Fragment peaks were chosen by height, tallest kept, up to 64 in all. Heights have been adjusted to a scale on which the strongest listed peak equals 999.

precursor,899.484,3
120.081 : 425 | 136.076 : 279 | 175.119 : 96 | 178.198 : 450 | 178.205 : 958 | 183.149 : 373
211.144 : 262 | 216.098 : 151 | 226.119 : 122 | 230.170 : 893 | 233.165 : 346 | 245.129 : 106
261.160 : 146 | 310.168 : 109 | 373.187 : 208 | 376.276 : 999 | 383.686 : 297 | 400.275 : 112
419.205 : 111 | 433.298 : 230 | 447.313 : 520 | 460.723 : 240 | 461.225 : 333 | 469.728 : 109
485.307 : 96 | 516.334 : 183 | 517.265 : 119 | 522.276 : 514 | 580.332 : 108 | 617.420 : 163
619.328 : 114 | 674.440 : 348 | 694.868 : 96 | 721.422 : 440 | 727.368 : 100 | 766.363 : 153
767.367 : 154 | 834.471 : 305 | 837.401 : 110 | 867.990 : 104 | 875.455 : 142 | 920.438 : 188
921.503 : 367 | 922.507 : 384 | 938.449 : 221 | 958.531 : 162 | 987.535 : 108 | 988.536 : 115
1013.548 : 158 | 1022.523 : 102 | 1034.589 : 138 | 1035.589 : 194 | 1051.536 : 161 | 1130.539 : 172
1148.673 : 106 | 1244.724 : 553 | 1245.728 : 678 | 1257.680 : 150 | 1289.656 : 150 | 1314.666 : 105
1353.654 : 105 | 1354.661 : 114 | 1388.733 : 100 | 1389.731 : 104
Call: [TMT6plex]-YEPM[Oxidation]ATLSTNVPILSC[Carbamidomethyl]GGLAK[TMT6plex] - very high, 99%
Theoretical neutral mass: 2695.4331 Da | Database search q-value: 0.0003 | Measured neutral mass: 2695.430 Da
Interpreted peaks: 136.08: Y immonium, 230.17: tag ion, 376.28: y1, 447.31: y2, 522.28: b2, 617.42: y4, 619.33: b3, 674.44: y5, 766.36: b4, 767.37: b4+i, 834.47: y6, 837.40: b5, 920.44: b6-H2O, 921.50: y7, 922.51: y7+i, 938.45: b6, 987.54: b7-CH4SO, 988.54: b7-CH4SO+i, 1034.59: y8, 1051.54: b7, 1244.72: y10, 1245.73: y10+i, 1289.66: b10-CH4SO, 1353.65: b10, 1354.66: b10+i, 1388.73: b11-CH4SO, 1389.73: b11-CH4SO+i

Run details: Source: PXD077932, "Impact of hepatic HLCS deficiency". Sample origin: Mus musculus. Sample details: run type: fraction series; material: liver; genotype: Hlcs floxed; time: 24 h fasted; tmt mix: eGFP-injected control and iCre-injected Hlcs liver knockout; fraction: 10. The enzyme used for digestion was trypsin. Tandem mass spectra were obtained on Orbitrap Fusion Lumos by means of HCD fragmentation.